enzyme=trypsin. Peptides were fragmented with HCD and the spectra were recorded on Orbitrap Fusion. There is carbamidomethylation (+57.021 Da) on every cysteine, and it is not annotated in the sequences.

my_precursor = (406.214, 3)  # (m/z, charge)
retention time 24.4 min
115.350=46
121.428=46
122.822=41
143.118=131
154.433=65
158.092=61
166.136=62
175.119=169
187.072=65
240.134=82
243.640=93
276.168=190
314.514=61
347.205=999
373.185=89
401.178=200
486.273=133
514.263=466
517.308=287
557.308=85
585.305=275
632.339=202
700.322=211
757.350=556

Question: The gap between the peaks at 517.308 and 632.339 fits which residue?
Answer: A residue mass of 115.027, that of asparagine (N) with deamidation, matches the observed gap of 115.031.

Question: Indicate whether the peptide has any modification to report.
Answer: Yes, record deamidation on N6.

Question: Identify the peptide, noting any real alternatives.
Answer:
- DREIAN(+0.98)GLATR | 0.99

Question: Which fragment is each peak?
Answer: 158.09 y1-NH3, 175.12 y1, 187.07 internal AN(+0.98), 276.17 y2, 347.21 y3, 373.19 a3, 401.18 b3, 514.26 b4, 517.31 y5, 557.31 a5, 585.31 b5, 632.34 y6, 700.32 b6, 757.35 b7

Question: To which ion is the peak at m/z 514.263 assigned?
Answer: At m/z 514.263 the ion is b4, which denotes the first 4 residues (DREI), charge 1+.

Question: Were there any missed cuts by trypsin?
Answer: 1, C-terminal to R2.

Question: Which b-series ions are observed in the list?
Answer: b3, b4, b5, b6 and b7.